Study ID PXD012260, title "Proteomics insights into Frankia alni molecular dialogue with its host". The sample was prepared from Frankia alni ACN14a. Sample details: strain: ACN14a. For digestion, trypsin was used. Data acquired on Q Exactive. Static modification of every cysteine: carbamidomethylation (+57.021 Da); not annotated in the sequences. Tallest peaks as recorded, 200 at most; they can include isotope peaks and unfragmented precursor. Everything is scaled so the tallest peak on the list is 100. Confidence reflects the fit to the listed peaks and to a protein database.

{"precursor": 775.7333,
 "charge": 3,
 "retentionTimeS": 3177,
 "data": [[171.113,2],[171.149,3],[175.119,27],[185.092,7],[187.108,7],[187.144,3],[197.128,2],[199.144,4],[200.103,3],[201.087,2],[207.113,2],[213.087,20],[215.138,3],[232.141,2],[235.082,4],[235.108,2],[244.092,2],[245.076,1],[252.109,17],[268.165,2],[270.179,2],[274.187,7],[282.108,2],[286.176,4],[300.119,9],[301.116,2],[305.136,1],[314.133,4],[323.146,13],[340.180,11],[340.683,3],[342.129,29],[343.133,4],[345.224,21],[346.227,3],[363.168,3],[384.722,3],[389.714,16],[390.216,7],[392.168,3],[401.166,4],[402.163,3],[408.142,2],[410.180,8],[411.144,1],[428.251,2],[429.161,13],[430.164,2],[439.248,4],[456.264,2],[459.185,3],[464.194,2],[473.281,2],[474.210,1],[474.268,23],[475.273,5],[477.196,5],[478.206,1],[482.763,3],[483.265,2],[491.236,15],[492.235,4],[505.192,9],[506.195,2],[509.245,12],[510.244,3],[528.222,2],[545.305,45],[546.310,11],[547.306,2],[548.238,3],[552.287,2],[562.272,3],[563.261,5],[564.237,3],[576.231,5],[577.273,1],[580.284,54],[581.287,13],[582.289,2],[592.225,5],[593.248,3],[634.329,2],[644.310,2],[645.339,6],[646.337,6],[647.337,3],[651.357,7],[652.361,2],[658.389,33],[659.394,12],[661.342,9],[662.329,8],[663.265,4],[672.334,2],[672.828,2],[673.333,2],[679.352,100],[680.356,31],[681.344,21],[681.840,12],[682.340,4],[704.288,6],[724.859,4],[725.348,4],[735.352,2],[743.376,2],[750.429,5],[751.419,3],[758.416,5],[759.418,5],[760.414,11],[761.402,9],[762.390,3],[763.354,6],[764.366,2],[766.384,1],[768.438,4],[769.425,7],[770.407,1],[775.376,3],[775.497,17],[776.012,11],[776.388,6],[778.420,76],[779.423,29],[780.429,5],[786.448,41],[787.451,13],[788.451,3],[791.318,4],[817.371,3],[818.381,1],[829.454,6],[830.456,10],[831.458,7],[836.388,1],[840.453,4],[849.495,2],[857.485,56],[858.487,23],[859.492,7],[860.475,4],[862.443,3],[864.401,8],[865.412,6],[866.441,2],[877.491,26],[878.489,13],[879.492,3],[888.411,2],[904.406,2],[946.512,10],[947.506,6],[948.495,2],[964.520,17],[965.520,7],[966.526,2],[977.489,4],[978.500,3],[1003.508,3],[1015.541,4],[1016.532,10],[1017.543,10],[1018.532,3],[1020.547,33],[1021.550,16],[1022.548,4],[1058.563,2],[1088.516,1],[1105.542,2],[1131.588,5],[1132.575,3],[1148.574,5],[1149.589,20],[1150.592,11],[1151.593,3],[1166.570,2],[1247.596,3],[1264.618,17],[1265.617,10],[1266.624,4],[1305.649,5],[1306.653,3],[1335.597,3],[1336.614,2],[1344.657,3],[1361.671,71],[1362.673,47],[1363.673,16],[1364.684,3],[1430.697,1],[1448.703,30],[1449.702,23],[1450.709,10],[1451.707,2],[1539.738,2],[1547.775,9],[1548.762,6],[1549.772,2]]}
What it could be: {"NHASVAVVVSPDEYAQLAEAVR": "high"}
Chemical formula: C101H161N29O34 | Precursor mass error: +0.9 ppm | Bonds covered: 20 of 21 | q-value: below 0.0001 | Protein: Bifunctional purine biosynthesis protein PurH (purH, Q0RRJ4) | Protein positions: 165-186 | Order taken from the database: N1-H2
Marked peaks: b7 = 679.352 | b8 = 778.420 | y12 = 1361.671 | y8 = 857.485 | b6 = 580.284 | y12 M+1 = 1362.673 | y5 = 545.305 | y7 = 786.448 | y6 = 658.389 | y9 = 1020.547 | b7 M+1 = 680.356 | y13 = 1448.703 | PDE internal = 342.129 | b8 M+1 = 779.423 | y1 = 175.119 | b9 = 877.491 | y8 M+1 = 858.487 | y4 = 474.268 | y13 M+1 = 1449.702 | y3 = 345.224 | y12(2+) = 681.344 | y10 = 1149.589 | PD internal = 213.087 | y11 = 1264.618 | b10 = 964.520 | b2 = 252.109 | y9 M+1 = 1021.550 | y12 M+2 = 1363.673 | b8(2+) = 389.714 | b5-H2O = 491.236 | b9 M+1 = 878.489 | b3 = 323.146 | y7 M+1 = 787.451 | b6 M+1 = 581.287 | SPDE internal = 429.161 | y12(2+) M+1 = 681.840 | y6 M+1 = 659.394 | b5 = 509.245 | b7(2+) = 340.180 | y5 M+1 = 546.310 | y10 M+1 = 1150.592 | b8-H2O = 760.414 | y11 M+1 = 1265.617 | b10-H2O = 946.512 | y13 M+2 = 1450.709 | SPD internal = 300.119 | b8-NH3 = 761.402 | PDEY internal = 505.192 | b7-H2O = 661.342 | y14 = 1547.775 | b7-NH3 = 662.329 | b4 = 410.180 | SP internal = 185.092 | b10 M+1 = 965.520 | a7 = 651.357 | y2 = 274.187 | y8 M+2 = 859.492 | y7-NH3 = 769.425 | b8(2+) M+1 = 390.216 | SV internal = 187.108 | PDEYAQ internal = 704.288 | PDEYA internal = 576.231 | a8 = 750.429 | y4 M+1 = 475.273 | b8 M+2 = 780.429 | b13 = 1305.649 | y10-H2O = 1131.588 | b6-NH3 = 563.261 | VVS internal = 286.176 | VV internal = 199.144 | b2-NH3 = 235.082 | y12(2+) M+2 = 682.340 | y9 M+2 = 1022.548 | y7-H2O = 768.438 | y13(2+) = 724.859 | b5-H2O M+1 = 492.235 | y11 M+2 = 1266.624 | b9(2+) = 439.248 | y8-NH3 = 840.453 | PDE internal M+1 = 343.133 | y7 M+2 = 788.451 | VV-CO internal = 171.149 | b13 M+1 = 1306.653 | b4-H2O = 392.168 | y10 M+2 = 1151.593 | AQ internal = 200.103 | b6-H2O = 562.272 | b10(2+) = 482.763 | y3 M+1 = 346.227 | y11-NH3 = 1247.596 | y7-H2O(2+) = 384.722 | y12 M+3 = 1364.684 | b9 M+2 = 879.492 | b7(2+) M+1 = 340.683 | b5 M+1 = 510.244 | YAQ internal = 363.168 | b10(2+) M+1 = 483.265 | YA internal = 235.108 | a6 = 552.287 | a9 = 849.495 | y12-H2O(2+) = 672.334 | VVS-H2O internal = 268.165 | a7 M+1 = 652.361 | YA-CO internal = 207.113 | y13 M+3 = 1451.707 | VA internal = 171.113 | b6 M+2 = 582.289 | b15 = 1539.738 | DEY internal = 408.142 | SPD-H2O internal = 282.108 | SPDE internal M+1 = 430.164 | PDEY internal M+1 = 506.195 | AE internal = 201.087 | b10 M+2 = 966.526 | VAV internal = 270.179 | y13-H2O = 1430.697 | DE internal = 245.076 | b3-H2O = 305.136
Another precursor seems to contribute: TGDQMWALGDQLGR [z=2] - y2 = 232.141 | b4 = 402.163 | y4 = 473.281 | y7 = 758.416 | y8 = 829.454